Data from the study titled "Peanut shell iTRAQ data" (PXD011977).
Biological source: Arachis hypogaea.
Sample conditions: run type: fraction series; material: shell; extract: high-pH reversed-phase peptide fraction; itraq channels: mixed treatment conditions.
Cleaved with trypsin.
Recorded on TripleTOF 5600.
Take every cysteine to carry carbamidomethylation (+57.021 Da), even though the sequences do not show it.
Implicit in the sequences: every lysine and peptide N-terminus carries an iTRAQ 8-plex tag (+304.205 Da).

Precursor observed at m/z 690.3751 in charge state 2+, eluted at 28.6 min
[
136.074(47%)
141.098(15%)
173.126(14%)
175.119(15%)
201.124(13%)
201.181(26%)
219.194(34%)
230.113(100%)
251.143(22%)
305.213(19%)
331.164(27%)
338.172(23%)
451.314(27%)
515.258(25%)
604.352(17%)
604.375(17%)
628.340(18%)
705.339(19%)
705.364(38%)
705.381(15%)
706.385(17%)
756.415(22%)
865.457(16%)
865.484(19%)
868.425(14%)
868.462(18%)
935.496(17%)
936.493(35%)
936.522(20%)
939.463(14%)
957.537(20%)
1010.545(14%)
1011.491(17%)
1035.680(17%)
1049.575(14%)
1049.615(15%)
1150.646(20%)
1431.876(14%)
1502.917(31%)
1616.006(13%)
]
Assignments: {"y2": 230.113, "intact tag": 305.213, "y3": 331.164, "b3": 604.352, "b5": 865.484, "b6": 936.522, "b7": 1049.575, "b8": 1150.646}
Proposed sequence: GLEFNAITPN - almost certain
PTMs: only the fixed ones
Molecular formula: C55[13C]7H98N15[15N]O19
Monoisotopic mass: 1378.7399 Da
Precursor error: -3.1 ppm
Bonds covered: 5 of 9
Observed mass: 1378.736 Da
Residues the ladder does not order: G1-E3, F4-N5, P9-N10